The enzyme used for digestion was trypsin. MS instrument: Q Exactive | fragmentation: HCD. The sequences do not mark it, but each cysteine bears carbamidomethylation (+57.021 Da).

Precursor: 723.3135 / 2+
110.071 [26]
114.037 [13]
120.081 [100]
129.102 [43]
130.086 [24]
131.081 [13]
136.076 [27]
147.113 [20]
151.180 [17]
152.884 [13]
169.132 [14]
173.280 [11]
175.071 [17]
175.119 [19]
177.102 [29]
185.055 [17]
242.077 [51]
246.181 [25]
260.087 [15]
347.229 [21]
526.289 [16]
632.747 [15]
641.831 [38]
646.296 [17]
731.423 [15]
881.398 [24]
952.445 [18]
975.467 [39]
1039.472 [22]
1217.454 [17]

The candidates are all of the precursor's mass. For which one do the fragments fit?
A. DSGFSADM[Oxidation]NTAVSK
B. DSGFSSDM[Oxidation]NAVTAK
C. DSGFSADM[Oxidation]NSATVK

Select C (DSGFSADM[Oxidation]NSATVK). Matched b and y ions: 5 for A, 4 for B and 7 for C.

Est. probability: 0.99
Identified fragments: 120.081 = immonium F | 129.102 = y1-H2O | 130.086 = y1-NH3 | 147.113 = y1 | 175.071 = a2 | 185.055 = b2-H2O | 242.077 = b3-H2O | 246.181 = y2 | 260.087 = b3 | 347.229 = y3 | 881.398 = y8 | 952.445 = y9 | 1039.472 = y10